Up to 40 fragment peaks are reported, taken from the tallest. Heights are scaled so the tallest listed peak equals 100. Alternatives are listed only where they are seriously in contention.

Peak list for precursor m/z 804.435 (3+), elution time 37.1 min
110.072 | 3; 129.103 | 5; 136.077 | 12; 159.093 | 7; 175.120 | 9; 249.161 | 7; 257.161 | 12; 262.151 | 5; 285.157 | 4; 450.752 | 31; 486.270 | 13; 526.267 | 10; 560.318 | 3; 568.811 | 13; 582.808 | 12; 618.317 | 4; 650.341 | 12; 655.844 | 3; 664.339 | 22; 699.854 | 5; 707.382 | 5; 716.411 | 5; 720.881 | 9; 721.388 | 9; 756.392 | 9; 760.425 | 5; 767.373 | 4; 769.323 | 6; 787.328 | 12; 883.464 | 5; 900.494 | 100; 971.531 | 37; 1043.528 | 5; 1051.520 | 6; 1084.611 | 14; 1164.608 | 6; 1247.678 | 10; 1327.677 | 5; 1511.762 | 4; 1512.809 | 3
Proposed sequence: GGGISLKHGDEIYIAPSGVQKER
P(correct): 90%
Formula: C105H171N31O34
Theoretical neutral mass: 2410.2605 Da
Share of listed intensity explained: 77%
Cleavages seen: 9 of 22
Protein match: Methylthioribulose-1-phosphate dehydratase (APIP, Q96GX9)
Position in protein: 45-67
Species: Homo sapiens
Residues whose order the peaks leave open: G1-I4, S5-E11, P16-S17, G18-V19, Q20-E22
Marked peaks: y1 +R = 175.120 | y4 +QKE = 560.318 | y6 +GV = 716.411 | y8 +PS = 900.494 | y8²⁺ = 450.752 | y9 +A = 971.531 | y9²⁺ = 486.270 | y10 +I = 1084.611 | y11 +Y = 1247.678 | b4 = 285.157 | b11 = 1051.520 | b11²⁺ = 526.267 | b12 +I = 1164.608 | b12²⁺ = 582.808 | b13 +Y = 1327.677 | b13²⁺ = 664.339 | b14²⁺ +I = 720.881 | b15²⁺ +A = 756.392 | y8-NH3 = 883.464 | a4 = 257.161 | Imm-H = 110.072 | Imm-Y = 136.077 | b14²⁺ 13C = 721.388

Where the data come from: The sample was sourced from Homo sapiens. The spectra were recorded with HCD fragmentation.